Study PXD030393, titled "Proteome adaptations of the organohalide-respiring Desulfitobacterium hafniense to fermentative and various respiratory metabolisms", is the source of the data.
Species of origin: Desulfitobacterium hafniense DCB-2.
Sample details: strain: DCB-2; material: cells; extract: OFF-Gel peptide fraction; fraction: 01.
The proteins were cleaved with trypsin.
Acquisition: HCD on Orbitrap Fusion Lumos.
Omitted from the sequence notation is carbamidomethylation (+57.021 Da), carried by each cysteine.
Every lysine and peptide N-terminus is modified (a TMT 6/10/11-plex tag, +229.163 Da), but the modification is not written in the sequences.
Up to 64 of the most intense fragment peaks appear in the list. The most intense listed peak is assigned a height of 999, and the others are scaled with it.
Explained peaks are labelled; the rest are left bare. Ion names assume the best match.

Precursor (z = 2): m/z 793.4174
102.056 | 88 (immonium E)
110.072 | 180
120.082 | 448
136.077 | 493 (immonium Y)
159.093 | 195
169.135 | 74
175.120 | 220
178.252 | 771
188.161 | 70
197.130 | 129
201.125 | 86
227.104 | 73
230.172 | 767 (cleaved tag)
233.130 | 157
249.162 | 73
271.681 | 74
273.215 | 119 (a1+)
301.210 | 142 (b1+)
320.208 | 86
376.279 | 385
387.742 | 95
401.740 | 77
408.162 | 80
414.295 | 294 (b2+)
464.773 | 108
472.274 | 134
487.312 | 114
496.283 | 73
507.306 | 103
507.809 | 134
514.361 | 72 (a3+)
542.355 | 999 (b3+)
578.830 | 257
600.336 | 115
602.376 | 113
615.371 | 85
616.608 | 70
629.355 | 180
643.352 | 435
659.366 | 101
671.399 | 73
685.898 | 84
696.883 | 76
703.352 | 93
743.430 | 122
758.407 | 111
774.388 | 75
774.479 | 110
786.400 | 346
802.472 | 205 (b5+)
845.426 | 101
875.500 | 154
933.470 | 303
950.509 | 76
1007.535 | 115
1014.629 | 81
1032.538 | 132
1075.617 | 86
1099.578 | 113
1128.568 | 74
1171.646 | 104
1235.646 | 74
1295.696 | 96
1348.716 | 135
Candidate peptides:
1) ALQPYM(ox)GVEYIG - highly likely
Elemental formula: C70[13C]4H113N14[15N]O21S; Source protein: Serine--tRNA ligase (serS, B8FXX3); Location: 410-421; Species: Desulfitobacterium hafniense; Measured neutral mass: 1584.820 Da; Residues the ladder does not order: P4-Y5, M6-G12